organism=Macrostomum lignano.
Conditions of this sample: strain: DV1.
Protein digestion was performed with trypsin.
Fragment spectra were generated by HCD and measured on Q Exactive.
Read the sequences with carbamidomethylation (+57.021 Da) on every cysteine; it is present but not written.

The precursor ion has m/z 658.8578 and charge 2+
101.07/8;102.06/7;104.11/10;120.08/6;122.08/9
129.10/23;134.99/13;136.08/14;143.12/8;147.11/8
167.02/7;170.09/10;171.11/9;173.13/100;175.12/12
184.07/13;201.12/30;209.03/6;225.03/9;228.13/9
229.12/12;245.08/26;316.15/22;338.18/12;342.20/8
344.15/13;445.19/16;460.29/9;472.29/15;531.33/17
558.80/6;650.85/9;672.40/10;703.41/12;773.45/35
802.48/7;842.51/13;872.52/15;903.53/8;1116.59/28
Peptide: SIDEVIEAGQKK, probability 99%
Modified residues: none
Formula: C56H97N15O21
Theoretical neutral mass: 1315.6983 Da
Bond coverage: 7 of 11
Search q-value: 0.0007
Observed mass: 1315.701 Da
Explained peaks: 173.13 -> a2, 773.45 -> y7, 201.12 -> b2, 1116.59 -> y10, 245.08 -> internal-DE, 129.10 -> y1-H2O, 316.15 -> b3, 531.33 -> y5, 445.19 -> b4, 872.52 -> y8, 344.15 -> internal-DEV, 229.12 -> internal-ID, 460.29 -> y4, 101.07 -> Imm-Q, 147.11 -> y1, 342.20 -> internal-EVI, 102.06 -> Imm-E, 558.80 -> y10^2+